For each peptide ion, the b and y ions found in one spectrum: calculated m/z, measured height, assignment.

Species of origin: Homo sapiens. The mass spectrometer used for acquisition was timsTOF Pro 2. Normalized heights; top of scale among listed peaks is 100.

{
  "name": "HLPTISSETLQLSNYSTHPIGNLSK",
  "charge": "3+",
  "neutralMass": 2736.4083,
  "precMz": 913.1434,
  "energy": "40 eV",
  "ms2": {"251.150": [84, "b2"], "604.320": [48, "b11^2"], "631.377": [37, "y6"], "709.357": [100, "y13^2"], "728.430": [60, "y7"], "736.399": [68, "b7"], "765.899": [40, "y14^2"], "1053.569": [44, "y10"], "1145.090": [90, "y21^2"], "1216.632": [35, "y11"], "1244.140": [53, "y23^2"], "1330.675": [16, "y12"]}
}

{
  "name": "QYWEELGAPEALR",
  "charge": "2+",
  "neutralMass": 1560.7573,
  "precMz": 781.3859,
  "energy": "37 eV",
  "ms2": {"292.129": [24, "b2"], "478.208": [55, "b3"], "488.283": [47, "y4"], "585.336": [77, "y5"], "607.251": [36, "b4"], "656.373": [46, "y6"], "713.394": [100, "y7"], "736.294": [50, "b5"], "826.478": [42, "y8"], "849.378": [25, "b6"], "955.521": [42, "y9"], "977.436": [11, "b8"], "1084.563": [10, "y10"], "1270.643": [10, "y11"]}
}

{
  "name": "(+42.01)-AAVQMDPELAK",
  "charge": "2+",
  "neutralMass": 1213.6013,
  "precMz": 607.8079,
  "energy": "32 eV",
  "ms2": {"218.150": [16, "y2"], "284.160": [32, "b3"], "331.234": [25, "y3"], "412.219": [40, "b4"], "460.277": [27, "y4"], "543.260": [17, "b5"], "557.329": [100, "y5"], "658.286": [15, "b6"], "672.356": [61, "y6"], "803.397": [59, "y7"], "931.455": [41, "y8"], "1030.524": [18, "y9"], "1101.561": [8, "y10"]}
}